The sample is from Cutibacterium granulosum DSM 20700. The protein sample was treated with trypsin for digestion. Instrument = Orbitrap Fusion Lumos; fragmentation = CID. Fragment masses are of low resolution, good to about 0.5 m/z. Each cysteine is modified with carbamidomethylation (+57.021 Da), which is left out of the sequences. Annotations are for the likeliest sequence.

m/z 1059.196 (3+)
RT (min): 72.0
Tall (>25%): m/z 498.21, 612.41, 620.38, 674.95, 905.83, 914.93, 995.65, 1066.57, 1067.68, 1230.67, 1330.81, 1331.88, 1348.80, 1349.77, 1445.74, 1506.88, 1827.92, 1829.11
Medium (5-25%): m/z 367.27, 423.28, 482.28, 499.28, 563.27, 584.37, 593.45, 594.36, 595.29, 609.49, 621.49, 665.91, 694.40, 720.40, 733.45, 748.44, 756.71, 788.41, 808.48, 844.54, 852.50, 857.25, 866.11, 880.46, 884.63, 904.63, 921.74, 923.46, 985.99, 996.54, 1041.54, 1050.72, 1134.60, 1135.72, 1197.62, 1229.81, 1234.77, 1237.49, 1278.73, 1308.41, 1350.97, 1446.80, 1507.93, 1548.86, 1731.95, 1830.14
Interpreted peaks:
- y5, 563.27
- y6 +G, 620.38
- y7 +I, 733.45
- y7^2+, 367.27
- y8 +F, 880.46
- y9 +D, 995.65
- y10 +A, 1066.57
- y12 +TY, 1330.81
- y13 +D, 1445.74
- y17, 1827.92
- y17^2+, 914.93
- b4, 423.28
- b7 +PEV, 748.44
- b9 +GV, 904.63
- b11 +TE, 1134.60
- b13 +TL, 1348.80
- b13^2+, 674.95
- b18^2+, 923.46
- b24^2+, 1278.73
- y12^2+ or b13-H2O^2+, 665.91
- y16^2+ or b17^2+, 866.11
- y6 isotope, 621.49
- y9 isotope, 996.54
- y10 isotope, 1067.68
- b11 isotope, 1135.72
- y12 isotope, 1331.88
- b13 isotope, 1349.77
- y13 isotope, 1446.80
- y17 isotope, 1829.11
Match: TAHIPEVGVTETLPEGVDTYADFIGSTIDK (prob. 0.99)
Modified residues: none
Calculated monoisotopic mass: 3174.5609 Da
Matched intensity: 62%
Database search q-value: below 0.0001
Measured neutral mass: 3174.566 Da